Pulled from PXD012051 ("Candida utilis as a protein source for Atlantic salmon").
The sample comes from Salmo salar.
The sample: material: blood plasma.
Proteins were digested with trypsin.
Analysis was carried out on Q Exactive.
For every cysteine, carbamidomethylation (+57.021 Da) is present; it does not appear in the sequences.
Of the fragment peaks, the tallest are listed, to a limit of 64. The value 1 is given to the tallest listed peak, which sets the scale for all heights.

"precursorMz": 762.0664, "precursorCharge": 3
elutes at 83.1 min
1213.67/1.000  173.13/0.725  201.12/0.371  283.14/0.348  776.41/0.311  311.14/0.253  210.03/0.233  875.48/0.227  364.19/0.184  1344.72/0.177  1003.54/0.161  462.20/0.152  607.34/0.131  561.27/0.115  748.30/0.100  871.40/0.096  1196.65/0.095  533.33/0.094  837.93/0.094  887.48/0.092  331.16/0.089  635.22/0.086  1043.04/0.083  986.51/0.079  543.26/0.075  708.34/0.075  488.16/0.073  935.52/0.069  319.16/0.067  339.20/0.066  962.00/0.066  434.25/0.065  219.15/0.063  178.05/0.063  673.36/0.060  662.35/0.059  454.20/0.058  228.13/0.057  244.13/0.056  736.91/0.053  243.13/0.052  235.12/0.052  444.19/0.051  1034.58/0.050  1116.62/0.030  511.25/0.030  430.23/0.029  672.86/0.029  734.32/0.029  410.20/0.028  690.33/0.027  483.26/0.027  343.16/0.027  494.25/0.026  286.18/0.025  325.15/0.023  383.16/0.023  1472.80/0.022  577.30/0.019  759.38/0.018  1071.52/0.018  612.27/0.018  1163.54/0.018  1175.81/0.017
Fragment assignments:
434.25 y3
533.33 y4
776.41 y6
875.48 y7
1003.54 y8
1116.62 y9
1213.67 y10
607.34 y10 2+
1344.72 y11
672.86 y11 2+
1472.80 y12
736.91 y12 2+
837.93 y14 2+
887.48 y15 2+
201.12 b2
364.19 b3
511.25 b4
1071.52 b9
759.38 y6-NH3
986.51 y8-NH3
1196.65 y10-NH3
173.13 a2
483.26 a4
228.13 int QV
244.13 int DK
283.14 int YF-CO
311.14 int YF
325.15 int VNE-H2O
331.16 int SDK
339.20 int PLQ
343.16 int VNE
410.20 int VYF
430.23 int VSDK
462.20 int SDKM
Top hit: TVYFVSDKMPLQVNEVMKR - secure
Molecular formula: C102H166N26O29S2
Calculated mass: 2283.1755 Da
Precursor error: +0.8 ppm
Cleavages seen: 13 of 18
Precursor neutral mass: 2283.177 Da